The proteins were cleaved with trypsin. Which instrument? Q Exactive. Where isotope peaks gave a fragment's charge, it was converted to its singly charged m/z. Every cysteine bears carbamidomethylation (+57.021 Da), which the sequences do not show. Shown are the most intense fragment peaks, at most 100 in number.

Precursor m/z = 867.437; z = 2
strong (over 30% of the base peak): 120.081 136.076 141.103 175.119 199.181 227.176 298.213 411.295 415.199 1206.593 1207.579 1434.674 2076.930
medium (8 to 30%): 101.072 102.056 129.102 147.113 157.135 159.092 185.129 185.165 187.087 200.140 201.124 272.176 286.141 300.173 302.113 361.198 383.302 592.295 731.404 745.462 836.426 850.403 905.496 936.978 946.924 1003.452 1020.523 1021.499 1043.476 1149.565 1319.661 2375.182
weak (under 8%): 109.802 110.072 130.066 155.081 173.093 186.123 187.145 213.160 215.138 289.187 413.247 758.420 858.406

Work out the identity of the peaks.
y1 +R 175.119 | y2 +W 361.198 | y6 758.420 | y7 +F 905.496 | y8 +D 1020.523 | y9 +E 1149.565 | y10 +G 1206.593 | y11 +I 1319.661 | y12 +D 1434.674 | b2 +LW 300.173 | b3 +D 415.199 | a2 272.176 | internal-DIG 286.141 | Q immonium 101.072 | E immonium 102.056 | F immonium 120.081 | W immonium 159.092

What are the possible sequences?
LWDIGEDFAQVVWR
Assignment confidence: 99%
Not ruled out: -

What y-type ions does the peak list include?
y1, y2, y6, y7, y8, y9, y10, y11 and y12.

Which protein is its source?
Fibronectin type-III domain-containing protein (Tb09.160.0650, Q38FX4), residues 518 to 531.